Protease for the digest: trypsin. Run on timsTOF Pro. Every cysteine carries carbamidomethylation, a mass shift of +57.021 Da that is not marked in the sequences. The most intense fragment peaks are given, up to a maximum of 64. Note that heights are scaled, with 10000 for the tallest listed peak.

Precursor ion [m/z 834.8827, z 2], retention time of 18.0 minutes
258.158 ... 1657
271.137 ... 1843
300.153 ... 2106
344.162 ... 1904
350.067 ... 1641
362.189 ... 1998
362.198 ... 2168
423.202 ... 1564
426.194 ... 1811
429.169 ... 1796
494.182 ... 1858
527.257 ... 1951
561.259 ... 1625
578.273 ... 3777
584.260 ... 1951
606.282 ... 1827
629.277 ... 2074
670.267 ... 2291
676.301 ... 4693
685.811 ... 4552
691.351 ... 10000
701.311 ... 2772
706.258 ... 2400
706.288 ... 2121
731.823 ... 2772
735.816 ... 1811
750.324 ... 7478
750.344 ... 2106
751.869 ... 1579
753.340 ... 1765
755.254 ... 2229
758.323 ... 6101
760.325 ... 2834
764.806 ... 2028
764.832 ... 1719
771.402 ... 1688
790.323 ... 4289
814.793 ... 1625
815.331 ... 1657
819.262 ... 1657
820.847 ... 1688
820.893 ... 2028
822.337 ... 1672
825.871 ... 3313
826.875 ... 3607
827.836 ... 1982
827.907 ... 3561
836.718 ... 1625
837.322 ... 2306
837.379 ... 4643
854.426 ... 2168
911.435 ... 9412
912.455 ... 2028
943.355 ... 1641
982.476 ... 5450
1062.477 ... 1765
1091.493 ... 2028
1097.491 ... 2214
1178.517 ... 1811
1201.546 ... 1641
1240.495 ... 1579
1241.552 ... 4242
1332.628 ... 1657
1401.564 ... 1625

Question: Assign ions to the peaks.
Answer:
y3 362.20
y5 578.27
y6 691.35
y7 854.43
y8 911.44
y9 982.48
y10 1097.49
y12 1241.55
b3 300.15
b8 758.32
b9 815.33
b11 1091.49
b12 1178.52
y7-NH3 837.38
y11-NH3++ 584.26
y13-H2O++ 676.30
b7-NH3 670.27
p-H2O++ 825.87

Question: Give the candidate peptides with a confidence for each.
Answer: GIEQGSDAGYLSESQK, 99%

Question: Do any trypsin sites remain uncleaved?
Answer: Count: 0.

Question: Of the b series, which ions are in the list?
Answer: b3, b8, b9, b11 and b12.